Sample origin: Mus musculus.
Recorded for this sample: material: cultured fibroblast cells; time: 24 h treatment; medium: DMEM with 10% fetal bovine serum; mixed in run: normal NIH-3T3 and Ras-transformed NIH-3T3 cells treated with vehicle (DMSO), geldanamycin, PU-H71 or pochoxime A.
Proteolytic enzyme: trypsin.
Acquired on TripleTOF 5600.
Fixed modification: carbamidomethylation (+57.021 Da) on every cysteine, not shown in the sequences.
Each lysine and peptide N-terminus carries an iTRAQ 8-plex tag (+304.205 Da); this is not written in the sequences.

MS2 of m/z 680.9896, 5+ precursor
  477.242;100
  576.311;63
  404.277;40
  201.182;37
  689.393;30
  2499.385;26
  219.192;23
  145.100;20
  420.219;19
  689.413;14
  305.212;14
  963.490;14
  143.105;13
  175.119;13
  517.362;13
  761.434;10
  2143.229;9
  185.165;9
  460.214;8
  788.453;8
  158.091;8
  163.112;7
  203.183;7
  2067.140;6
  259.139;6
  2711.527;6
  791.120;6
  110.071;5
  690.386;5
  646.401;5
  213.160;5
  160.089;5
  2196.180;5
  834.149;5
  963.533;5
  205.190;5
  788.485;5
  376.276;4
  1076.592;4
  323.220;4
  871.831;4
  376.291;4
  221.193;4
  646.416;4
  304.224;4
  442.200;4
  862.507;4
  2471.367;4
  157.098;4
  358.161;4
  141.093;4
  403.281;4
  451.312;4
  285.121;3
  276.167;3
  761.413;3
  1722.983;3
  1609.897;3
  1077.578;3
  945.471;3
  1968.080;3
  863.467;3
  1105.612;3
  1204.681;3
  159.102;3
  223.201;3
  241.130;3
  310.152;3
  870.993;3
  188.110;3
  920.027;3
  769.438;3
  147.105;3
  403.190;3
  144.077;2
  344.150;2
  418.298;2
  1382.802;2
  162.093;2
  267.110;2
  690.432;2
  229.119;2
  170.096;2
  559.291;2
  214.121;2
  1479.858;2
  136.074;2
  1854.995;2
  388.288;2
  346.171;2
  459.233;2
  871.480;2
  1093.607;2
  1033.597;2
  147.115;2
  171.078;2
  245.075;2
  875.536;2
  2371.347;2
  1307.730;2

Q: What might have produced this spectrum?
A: VLEDSDLKKSDIDEIVLVGGSTR, very high, 99%

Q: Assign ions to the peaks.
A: 477.242 -> y5 | 576.311 -> y6 | 404.277 -> b1 | 689.393 -> y7 | 420.219 -> y4 | 305.212 -> whole tag | 963.490 -> b6 | 175.119 -> y1 | 517.362 -> b2 | 761.434 -> b4 | 2143.229 -> b11 | 185.165 -> internal IV-CO | 460.214 -> y5-NH3 | 788.453 -> y8 | 158.091 -> y1-NH3 | 259.139 -> y2-NH3 | 791.120 -> b13+++ | 646.401 -> b3 | 213.160 -> internal IV | 834.149 -> b14+++ | 1076.592 -> b7 | 871.831 -> b15+++ | 376.291 -> a1 | 157.098 -> internal VG | 358.161 -> internal LED | 276.167 -> y2 | 945.471 -> b6-H2O | 403.190 -> y4-NH3 | 229.119 -> internal DL | 559.291 -> y6-NH3 | 214.121 -> internal VGG | 346.171 -> y3-NH3 | 459.233 -> y5-H2O | 245.075 -> internal ED | 2371.347 -> b13

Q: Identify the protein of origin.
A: Endoplasmic reticulum chaperone BiP (Hspa5, P20029), residues 346 to 368.

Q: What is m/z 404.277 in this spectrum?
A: The peak at m/z 404.277 is b1: the first residue (V), charge 1+.

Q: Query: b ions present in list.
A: b1, b2, b3, b4, b6, b7, b11, b13, b14 and b15.

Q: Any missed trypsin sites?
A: 2 found, after K8 and K9.